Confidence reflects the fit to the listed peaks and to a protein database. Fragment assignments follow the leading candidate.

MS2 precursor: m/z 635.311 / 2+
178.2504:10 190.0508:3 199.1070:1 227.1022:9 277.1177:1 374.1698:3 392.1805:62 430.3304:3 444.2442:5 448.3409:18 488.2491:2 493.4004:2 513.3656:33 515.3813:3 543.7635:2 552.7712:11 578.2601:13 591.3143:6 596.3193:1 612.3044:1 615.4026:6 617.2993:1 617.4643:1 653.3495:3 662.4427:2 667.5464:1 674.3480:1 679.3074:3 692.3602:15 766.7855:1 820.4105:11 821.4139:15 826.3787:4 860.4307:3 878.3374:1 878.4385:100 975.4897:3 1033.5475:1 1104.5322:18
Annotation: 392.1805 (y3 +PEF) | 578.2601 (y4 +W) | 679.3074 (y5 +T) | 826.3787 (y6 +F) | 444.2442 (b4) | 591.3143 (b5 +F) | 692.3602 (b6 +T) | 878.4385 (b7 +W) | 975.4897 (b8 +P) | 488.2491 (b8^2) | 1104.5322 (b9 +E) | 552.7712 (b9^2) | 277.1177 (y2-H2O) | 374.1698 (y3-H2O) | 199.1070 (b2-NH3) | 674.3480 (b6-H2O) | 860.4307 (b7-H2O) | 543.7635 (b9-H2O^2) | 227.1022 (internal PE)
Top candidate: KSVEFTWPEF [99%]
Mods: none | Calculated monoisotopic mass: 1268.6077 Da | Explained intensity: 69% | Observed mass: 1268.607 Da | Stretches of unproven order: K1-E4

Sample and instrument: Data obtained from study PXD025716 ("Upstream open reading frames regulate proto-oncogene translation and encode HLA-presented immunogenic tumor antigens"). Sample organism: Homo sapiens. Recorded for this sample: material: CD34-enriched hematopoietic progenitor cells from mobilized blood; clinical group: benign (no hematological malignancy); extract: HLA class I peptides (W6/32 immunoaffinity); method: nano-LC-MS/MS, Orbitrap Fusion Lumos, CID, positive. The peptides under study were measured in the absence of a protease digestion step. The technique used to fragment the peptides was CID.